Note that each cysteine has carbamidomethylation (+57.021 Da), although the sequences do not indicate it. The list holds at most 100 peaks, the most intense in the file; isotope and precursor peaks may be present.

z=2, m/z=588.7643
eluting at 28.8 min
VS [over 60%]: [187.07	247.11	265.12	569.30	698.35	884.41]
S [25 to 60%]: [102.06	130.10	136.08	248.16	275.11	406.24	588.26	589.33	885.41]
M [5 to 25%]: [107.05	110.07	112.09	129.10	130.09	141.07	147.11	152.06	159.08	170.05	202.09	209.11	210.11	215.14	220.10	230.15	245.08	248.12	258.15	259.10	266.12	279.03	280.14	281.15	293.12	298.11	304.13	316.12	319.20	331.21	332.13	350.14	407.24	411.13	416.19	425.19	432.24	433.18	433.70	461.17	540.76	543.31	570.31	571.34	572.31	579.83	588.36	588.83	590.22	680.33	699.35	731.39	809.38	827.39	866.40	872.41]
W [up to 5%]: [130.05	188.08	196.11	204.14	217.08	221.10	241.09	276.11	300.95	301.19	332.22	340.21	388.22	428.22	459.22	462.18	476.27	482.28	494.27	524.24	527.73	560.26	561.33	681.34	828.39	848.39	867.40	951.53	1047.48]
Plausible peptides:
#1 EYGEEYSATK (confidence 0.99)
Formula: C51H73N11O21
Precursor mass error: +13.4 ppm
Explained intensity: 66%
Cleavages seen: 9 of 9
Source protein: DNA topoisomerase 1 (topA, A0AAW8RFP7)
Species: Carnobacterium divergens
Precursor neutral mass: 1175.514 Da
Stretches of unproven order: none
Fragment annotation:
- y1, 147.11
- y2, 248.16
- y3, 319.20
- y4, 406.24
- y5, 569.30
- y6, 698.35
- y7, 827.39
- y8, 884.41
- y9, 1047.48
- y9^2, 524.24
- b2, 293.12
- b3, 350.14
- y1-H2O, 129.10
- y1-NH3, 130.09
- y2-H2O, 230.15
- y3-H2O, 301.19
- y4-H2O, 388.22
- y6-H2O, 680.33
- y7-H2O, 809.38
- y8-H2O, 866.40
- y8-H2O^2, 433.70
- b2-H2O, 275.11
- b3-H2O, 332.13
- b4-H2O, 461.17
- a1, 102.06
- a2, 265.12
- int(SA-H2O), 141.07
- int(SA), 159.08
- int(GE), 187.07
- int(YG), 221.10
- int(EE-H2O), 241.09
- int(EE), 259.10
- int(GEE-H2O), 298.11
- int(GEE), 316.12
- imm(Y), 136.08
- int(GE) 13C, 188.08
- a2 13C, 266.12
- b2-H2O 13C, 276.11
- y4 13C, 407.24
- b4-H2O 13C, 462.18
- y5 13C, 570.31
- y6-H2O 13C, 681.34
- y6 13C, 699.35
- y7 13C, 828.39
- y8-H2O 13C, 867.40
- y8 13C, 885.41

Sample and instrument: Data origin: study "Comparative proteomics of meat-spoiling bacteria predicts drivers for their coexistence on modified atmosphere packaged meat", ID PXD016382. Sample details: material: bacterial cells; medium: meat simulation medium; time: exponential growth phase. Proteolysis: trypsin. Acquisition: HCD on Q Exactive HF-X.